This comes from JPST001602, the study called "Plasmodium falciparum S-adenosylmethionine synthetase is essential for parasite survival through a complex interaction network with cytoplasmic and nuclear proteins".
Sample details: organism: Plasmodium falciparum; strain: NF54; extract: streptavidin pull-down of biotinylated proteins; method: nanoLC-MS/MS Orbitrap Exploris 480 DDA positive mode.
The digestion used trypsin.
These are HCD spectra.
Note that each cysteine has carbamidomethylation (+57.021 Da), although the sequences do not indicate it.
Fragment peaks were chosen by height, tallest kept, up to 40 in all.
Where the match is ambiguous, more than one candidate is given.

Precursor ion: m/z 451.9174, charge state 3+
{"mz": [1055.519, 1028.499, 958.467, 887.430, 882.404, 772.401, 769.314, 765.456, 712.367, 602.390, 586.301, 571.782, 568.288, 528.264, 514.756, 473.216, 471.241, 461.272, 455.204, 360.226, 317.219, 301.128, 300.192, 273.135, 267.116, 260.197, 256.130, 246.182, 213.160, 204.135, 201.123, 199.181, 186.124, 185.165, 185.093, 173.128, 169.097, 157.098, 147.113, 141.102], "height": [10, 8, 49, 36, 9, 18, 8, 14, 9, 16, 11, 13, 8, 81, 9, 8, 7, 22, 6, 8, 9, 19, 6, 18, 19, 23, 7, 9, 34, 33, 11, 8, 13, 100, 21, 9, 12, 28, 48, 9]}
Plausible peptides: {"VLISTQHAEDIK": "99%"}
PTMs: none
Formula: C59H100N16O20
Calculated monoisotopic mass: 1352.7300 Da
Mass error: +0.3 ppm
Explained intensity: 30%
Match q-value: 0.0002
Labelled peaks: 147.113 = y1; 185.165 = a2; 213.160 = b2; 260.197 = y2; 471.241 = y8(2+); 514.756 = y9(2+); 712.367 = y6; 1028.499 = y9